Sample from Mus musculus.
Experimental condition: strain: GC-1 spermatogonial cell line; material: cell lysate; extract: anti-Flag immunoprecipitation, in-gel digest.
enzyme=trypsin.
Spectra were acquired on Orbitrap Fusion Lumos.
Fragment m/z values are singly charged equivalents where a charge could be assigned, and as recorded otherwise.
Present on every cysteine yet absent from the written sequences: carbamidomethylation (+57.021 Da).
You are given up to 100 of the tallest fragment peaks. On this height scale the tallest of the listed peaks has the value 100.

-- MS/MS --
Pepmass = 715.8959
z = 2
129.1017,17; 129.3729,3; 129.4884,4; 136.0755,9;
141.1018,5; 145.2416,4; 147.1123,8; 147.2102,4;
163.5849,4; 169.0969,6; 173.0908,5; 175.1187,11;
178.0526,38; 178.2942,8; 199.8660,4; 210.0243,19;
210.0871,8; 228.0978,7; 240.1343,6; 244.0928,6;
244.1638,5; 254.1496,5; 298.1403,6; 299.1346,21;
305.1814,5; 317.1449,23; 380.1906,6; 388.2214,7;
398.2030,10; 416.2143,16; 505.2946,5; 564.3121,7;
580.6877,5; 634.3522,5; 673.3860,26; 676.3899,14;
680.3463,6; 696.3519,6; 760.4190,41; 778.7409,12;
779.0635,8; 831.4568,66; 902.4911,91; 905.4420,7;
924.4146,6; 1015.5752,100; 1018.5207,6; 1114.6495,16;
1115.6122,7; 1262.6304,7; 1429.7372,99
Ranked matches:
1. GSTAVLAASPASLSAK 0.99
Modifications: none | Calculated monoisotopic mass: 1429.7777 Da | Mass error: -0.3 ppm | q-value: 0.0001 | Taxon: Mus musculus | Precursor neutral mass: 1429.777 Da
Peak annotations: 147.1123 = y1 | 305.1814 = y3 | 505.2946 = y5 | 673.3860 = y7 | 760.4190 = y8 | 831.4568 = y9 | 902.4911 = y10 | 1015.5752 = y11 | 1114.6495 = y12 | 317.1449 = b4 | 416.2143 = b5 | 129.1017 = y1-H2O | 228.0978 = b3-H2O | 299.1346 = b4-H2O | 398.2030 = b5-H2O | 388.2214 = a5 | 141.1018 = int(PA-CO) | 169.0969 = int(PA) | 173.0908 = int(TA)